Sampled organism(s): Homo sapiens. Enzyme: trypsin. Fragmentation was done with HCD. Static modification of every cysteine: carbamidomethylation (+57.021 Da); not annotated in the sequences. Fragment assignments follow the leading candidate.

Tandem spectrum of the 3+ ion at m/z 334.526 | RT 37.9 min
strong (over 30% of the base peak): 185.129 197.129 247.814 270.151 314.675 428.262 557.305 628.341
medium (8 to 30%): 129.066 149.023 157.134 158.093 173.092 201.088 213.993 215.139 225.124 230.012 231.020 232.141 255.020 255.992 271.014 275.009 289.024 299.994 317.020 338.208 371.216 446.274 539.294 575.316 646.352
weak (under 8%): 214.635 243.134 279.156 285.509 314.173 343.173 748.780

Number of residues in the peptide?
Length: 9 residues.

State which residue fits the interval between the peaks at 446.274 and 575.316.
It works out to 129.042, which fits glutamate (E) (residue mass 129.043).

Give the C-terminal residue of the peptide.
That is arginine (R).

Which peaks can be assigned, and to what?
y2 (232.14), y4 (446.27), y5 (575.32), y6 (646.35), b2 (243.13), y1-17 (158.09), y4-18 (428.26), y4-18^2+ (214.64), y5-18 (557.31), y5-18^2+ (279.16), y6-18 (628.34), y6-18^2+ (314.68), y7-18^2+ (371.22), b2-18 (225.12), b3-18 (338.21), a2 (215.14), int(LA-28) (157.13), int(AE-28) (173.09), int(LA) (185.13), int(AE) (201.09), int(LAE) (314.17)

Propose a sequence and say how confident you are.
EILAELTGR
Estimated probability: 99%

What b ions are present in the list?
b2.